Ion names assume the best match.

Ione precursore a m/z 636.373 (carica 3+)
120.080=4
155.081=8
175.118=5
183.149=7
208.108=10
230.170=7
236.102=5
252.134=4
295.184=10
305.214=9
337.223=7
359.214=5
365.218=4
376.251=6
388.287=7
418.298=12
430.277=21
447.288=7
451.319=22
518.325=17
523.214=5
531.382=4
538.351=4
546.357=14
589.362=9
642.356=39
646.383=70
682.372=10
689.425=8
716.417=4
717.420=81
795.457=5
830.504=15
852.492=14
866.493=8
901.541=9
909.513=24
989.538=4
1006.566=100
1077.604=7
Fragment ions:
int PG: 155.081
y1+: 175.118
int PGP: 252.134
tag ion: 305.214
int PGPL: 365.218
b1+: 376.251
y4+: 430.277
b2+: 447.288
b3+: 518.325
b4+: 589.362
y6+: 642.356
b5+: 646.383
a6+: 689.425
b6+: 717.420
b7+: 830.504
y8+: 852.492
b8+: 901.541
y9+: 909.513
y10-NH3+: 989.538
y10+: 1006.566
y11+: 1077.604
Candidates:
- (tmtpro)-AAAAGALAPGPLPDLAAR, probability 99%
Protein match: UDP-N-acetylhexosamine pyrophosphorylase-like protein 1 (Uap1l1, Q3TW96)

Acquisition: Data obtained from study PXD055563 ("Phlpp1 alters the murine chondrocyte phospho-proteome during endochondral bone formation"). Sampled organism(s): Mus musculus. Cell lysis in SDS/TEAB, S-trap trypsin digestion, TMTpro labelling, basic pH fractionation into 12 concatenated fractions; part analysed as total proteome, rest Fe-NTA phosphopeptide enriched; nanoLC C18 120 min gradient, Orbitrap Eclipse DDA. Recorded for this sample: material: chondrocytes; extract: phosphopeptide enriched (Fe-NTA); fraction: 07. Digestion: trypsin.